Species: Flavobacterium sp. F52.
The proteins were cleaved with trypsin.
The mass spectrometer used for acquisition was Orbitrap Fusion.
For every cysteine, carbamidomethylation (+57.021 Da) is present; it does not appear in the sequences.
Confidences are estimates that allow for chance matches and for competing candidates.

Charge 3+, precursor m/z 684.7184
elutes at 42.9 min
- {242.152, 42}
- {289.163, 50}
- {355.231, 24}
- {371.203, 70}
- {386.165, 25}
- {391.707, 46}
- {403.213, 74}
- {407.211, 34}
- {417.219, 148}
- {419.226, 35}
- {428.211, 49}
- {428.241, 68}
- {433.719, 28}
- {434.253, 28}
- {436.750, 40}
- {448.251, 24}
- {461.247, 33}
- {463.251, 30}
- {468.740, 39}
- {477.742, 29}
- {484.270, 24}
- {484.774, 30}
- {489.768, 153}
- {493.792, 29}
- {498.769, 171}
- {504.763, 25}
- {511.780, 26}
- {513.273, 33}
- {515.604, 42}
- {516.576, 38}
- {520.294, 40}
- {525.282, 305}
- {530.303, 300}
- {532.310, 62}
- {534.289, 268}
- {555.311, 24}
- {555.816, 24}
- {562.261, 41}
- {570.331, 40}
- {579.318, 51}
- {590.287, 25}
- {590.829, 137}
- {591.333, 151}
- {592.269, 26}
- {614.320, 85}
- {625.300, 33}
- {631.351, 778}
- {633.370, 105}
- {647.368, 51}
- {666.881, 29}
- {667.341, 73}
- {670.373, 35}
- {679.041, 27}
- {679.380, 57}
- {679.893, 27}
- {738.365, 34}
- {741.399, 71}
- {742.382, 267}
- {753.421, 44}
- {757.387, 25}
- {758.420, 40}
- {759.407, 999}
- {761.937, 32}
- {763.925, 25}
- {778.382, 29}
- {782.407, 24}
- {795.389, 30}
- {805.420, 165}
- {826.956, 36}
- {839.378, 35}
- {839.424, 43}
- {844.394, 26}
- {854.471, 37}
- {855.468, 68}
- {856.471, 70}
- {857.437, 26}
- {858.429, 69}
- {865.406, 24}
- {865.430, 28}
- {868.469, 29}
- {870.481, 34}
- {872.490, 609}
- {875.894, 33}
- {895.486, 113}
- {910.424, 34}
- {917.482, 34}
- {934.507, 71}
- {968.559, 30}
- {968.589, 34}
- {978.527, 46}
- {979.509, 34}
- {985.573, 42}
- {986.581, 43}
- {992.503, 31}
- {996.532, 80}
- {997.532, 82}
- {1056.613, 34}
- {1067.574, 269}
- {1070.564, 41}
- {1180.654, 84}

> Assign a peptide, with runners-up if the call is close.
ALQDKEPLTALLQTLQNR, 0.99

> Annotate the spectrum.
m/z 242.152: int. LQ
m/z 289.163: y2
m/z 355.231: int. LLQ
m/z 371.203: y6-H2O^2
m/z 391.707: b7^2
m/z 417.219: y3
m/z 428.211: b4
m/z 428.241: y7-NH3^2
m/z 436.750: y7^2
m/z 448.251: b8^2
m/z 484.774: y8-NH3^2
m/z 489.768: b9-H2O^2
m/z 498.769: b9^2
m/z 513.273: y4-NH3
m/z 520.294: y9-NH3^2
m/z 525.282: b10-H2O^2
m/z 530.303: y4
m/z 534.289: b10^2
m/z 570.331: y10-H2O^2
m/z 590.829: b11^2
m/z 591.333: b11^2 isotope
m/z 614.320: y5-NH3
m/z 631.351: y5
m/z 647.368: b12^2
m/z 667.341: b6-H2O
m/z 679.041: parent-NH3^3
m/z 679.380: parent-NH3^3 isotope
m/z 741.399: y6-H2O
m/z 742.382: y6-NH3
m/z 753.421: b14-NH3^2
m/z 759.407: y6
m/z 761.937: b14^2
m/z 782.407: b7
m/z 854.471: y7-H2O
m/z 855.468: y7-NH3
m/z 856.471: y7-NH3 isotope
m/z 870.481: y15^2
m/z 872.490: y7
m/z 895.486: b8
m/z 934.507: y16^2
m/z 968.559: y8-NH3
m/z 978.527: b9-H2O
m/z 979.509: b9-NH3
m/z 985.573: y8
m/z 986.581: y8 isotope
m/z 996.532: b9
m/z 997.532: b9 isotope
m/z 1056.613: y9
m/z 1067.574: b10
m/z 1180.654: b11

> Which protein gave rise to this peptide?
Dihydroorotate dehydrogenase (quinone) (pyrD, A0AAC9CXP4, Flavobacterium anhuiense), residues 187 to 204.

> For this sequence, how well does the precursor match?
The calculated value is m/z 684.7198, and the resulting error is -2.0 ppm.